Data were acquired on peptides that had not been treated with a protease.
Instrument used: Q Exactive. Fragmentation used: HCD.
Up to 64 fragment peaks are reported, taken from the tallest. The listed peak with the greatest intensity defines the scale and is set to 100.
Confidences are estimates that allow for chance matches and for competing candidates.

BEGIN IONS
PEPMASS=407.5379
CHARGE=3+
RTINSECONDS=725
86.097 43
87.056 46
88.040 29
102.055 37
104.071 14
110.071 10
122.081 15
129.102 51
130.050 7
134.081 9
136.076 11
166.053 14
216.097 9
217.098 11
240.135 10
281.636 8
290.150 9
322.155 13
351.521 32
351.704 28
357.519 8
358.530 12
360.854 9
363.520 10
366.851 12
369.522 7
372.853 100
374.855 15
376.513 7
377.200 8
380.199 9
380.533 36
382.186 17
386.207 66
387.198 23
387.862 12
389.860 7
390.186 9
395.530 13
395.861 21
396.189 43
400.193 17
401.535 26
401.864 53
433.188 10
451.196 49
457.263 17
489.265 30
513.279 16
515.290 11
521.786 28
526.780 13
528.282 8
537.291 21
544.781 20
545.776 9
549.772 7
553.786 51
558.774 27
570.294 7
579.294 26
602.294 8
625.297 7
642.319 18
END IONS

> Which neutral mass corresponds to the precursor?
The m/z less the proton mass (1.00728), all multiplied by 3, is 1219.592 Da.

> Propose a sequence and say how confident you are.
NERIEKERM(+15.99)
Assignment confidence: probable

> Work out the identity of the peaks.
86.10	immonium L/I
87.06	a1
102.06	immonium E
166.05	y1
216.10	a2
217.10	y3-H2O++
281.64	y4-NH3++
290.15	y4++
322.16	y2
377.20	b6-NH3++
382.19	b3-H2O
386.21	precursor-CH4SO+++
387.20	y3-CH4SO
400.19	b3
401.54	precursor-H2O+++
401.86	precursor-NH3+++
433.19	y3-H2O
451.20	y3
457.26	y7-CH4SO++
489.27	y7++
513.28	b4
515.29	y4-CH4SO
521.79	y8-CH4SO++
528.28	b8++
544.78	y8-H2O++
553.79	y8++
579.29	y4
625.30	b5-NH3
642.32	b5

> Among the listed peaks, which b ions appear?
b3, b4, b5 and b8.